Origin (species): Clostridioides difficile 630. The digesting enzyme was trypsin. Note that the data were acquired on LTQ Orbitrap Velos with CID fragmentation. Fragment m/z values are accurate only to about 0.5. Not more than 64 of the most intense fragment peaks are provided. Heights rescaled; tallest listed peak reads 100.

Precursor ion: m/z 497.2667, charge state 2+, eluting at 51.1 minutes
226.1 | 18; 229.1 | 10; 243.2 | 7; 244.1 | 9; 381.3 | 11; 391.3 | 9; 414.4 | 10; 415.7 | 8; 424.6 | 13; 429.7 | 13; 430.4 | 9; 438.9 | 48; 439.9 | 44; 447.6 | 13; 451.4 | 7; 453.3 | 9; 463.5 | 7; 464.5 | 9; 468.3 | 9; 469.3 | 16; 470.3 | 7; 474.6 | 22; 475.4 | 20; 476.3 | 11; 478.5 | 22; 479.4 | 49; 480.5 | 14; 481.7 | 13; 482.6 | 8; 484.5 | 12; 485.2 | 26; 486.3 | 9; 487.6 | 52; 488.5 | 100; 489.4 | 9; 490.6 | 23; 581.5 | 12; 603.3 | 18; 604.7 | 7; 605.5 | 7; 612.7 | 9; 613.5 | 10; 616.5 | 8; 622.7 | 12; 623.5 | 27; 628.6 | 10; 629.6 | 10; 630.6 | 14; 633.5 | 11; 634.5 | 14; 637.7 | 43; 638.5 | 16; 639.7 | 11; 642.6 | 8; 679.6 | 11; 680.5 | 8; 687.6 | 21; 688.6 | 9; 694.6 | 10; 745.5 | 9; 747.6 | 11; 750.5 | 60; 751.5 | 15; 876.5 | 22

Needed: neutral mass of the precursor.
Taking the proton mass 1.00728 off the m/z and then multiplying by 2 gives 992.519 Da.

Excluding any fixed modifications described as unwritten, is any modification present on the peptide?
No modifications to list.

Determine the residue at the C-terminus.
Valine, symbol V.

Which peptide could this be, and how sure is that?
DKFKDLEV [confident]

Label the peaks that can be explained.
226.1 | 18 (b2-H2O+); 229.1 | 10 (none); 243.2 | 7 (none); 244.1 | 9 (b2+); 381.3 | 11 (none); 391.3 | 9 (b3+); 414.4 | 10 (none); 415.7 | 8 (none); 424.6 | 13 (none); 429.7 | 13 (none); 430.4 | 9 (none); 438.9 | 48 (b7++); 439.9 | 44 (none); 447.6 | 13 (none); 451.4 | 7 (none); 453.3 | 9 (none); 463.5 | 7 (none); 464.5 | 9 (none); 468.3 | 9 (none); 469.3 | 16 (none); 470.3 | 7 (none); 474.6 | 22 (none); 475.4 | 20 (none); 476.3 | 11 (none); 478.5 | 22 (none); 479.4 | 49 (none); 480.5 | 14 (none); 481.7 | 13 (none); 482.6 | 8 (none); 484.5 | 12 (none); 485.2 | 26 (none); 486.3 | 9 (none); 487.6 | 52 (none); 488.5 | 100 (precursor-H2O++); 489.4 | 9 (none); 490.6 | 23 (none); 581.5 | 12 (none); 603.3 | 18 (y5+); 604.7 | 7 (none); 605.5 | 7 (none); 612.7 | 9 (none); 613.5 | 10 (none); 616.5 | 8 (b5-H2O+); 622.7 | 12 (none); 623.5 | 27 (none); 628.6 | 10 (none); 629.6 | 10 (none); 630.6 | 14 (none); 633.5 | 11 (none); 634.5 | 14 (b5+); 637.7 | 43 (none); 638.5 | 16 (none); 639.7 | 11 (none); 642.6 | 8 (none); 679.6 | 11 (none); 680.5 | 8 (none); 687.6 | 21 (none); 688.6 | 9 (none); 694.6 | 10 (none); 745.5 | 9 (none); 747.6 | 11 (b6+); 750.5 | 60 (y6+); 751.5 | 15 (y6+ 13C); 876.5 | 22 (b7+)

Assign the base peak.
Peak m/z 488.5 -> precursor-H2O++: the whole peptide after loss of water.

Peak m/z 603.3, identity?
mz=603.3; ion=y5+; description=the last 5 residues (KDLEV), charge 1+

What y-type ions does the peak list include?
y5 and y6.